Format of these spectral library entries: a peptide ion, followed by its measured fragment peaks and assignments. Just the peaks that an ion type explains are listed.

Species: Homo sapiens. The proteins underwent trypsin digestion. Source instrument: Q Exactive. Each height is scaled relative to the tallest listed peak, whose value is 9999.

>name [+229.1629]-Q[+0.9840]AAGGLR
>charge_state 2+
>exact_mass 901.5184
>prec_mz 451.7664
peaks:
112.087(748) "imm R-NH3"
158.092(1359) "y1-NH3+"
175.119(5854) "y1+"
228.134(600) "GGL internal"
230.170(2978) "tag ion"
331.217(1423) "a1+"
359.212(3266) "b1+"
385.219(422) "y4-NH3+"
402.254(1076) "a2+"
430.249(4985) "b2+"
501.286(9999) "b3+"
544.319(2612) "y6+"
//
Confidence in the match: strong, 85%
Alternative assignments: [+229.1629]-EAGAAVR, very weak, 5%

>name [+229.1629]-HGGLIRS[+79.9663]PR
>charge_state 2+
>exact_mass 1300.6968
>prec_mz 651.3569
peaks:
110.071(3720) "imm H"
112.087(1293) "imm R-NH3"
158.092(575) "y1-NH3+"
175.119(2469) "y1+"
230.170(9999) "tag ion"
255.145(621) "y2-NH3+"
272.171(3288) "y2+"
339.234(585) "a1+"
367.229(1297) "b1+"
424.251(615) "b2+"
481.272(872) "b3+"
566.361(963) "a4+"
594.356(2687) "b4+"
602.367(800) "prec-H3PO4++"
707.439(1069) "b5+"
//
Confidence in the match: very strong, 99%

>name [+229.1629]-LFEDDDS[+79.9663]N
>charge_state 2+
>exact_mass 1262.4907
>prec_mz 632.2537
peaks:
120.081(1816) "imm F"
202.082(2480) "y2-H3PO4+"
230.170(9057) "tag ion"
315.259(4191) "a1+"
317.109(1817) "y3-H3PO4+"
343.254(9999) "b1+"
490.321(6567) "b2+"
591.373(1688) "a3+"
619.364(5117) "b3+"
734.391(5956) "b4+"
849.418(3554) "b5+"
//
Confidence in the match: very strong, 99%

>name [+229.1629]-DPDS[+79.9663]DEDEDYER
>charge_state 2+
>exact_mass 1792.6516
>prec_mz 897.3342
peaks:
112.087(666) "imm R-NH3"
136.075(3032) "imm Y"
158.092(1086) "y1-NH3+"
175.119(6030) "y1+"
230.170(4960) "tag ion"
245.076(870) "DE internal"
287.134(634) "y2-NH3+"
345.196(9999) "b1+"
467.224(4587) "y3+"
557.276(1647) "b3+"
582.251(743) "y4+"
711.293(1567) "y5+"
741.324(755) "b5-H3PO4+"
955.360(482) "y7+"
//
Confidence in the match: very strong, 99%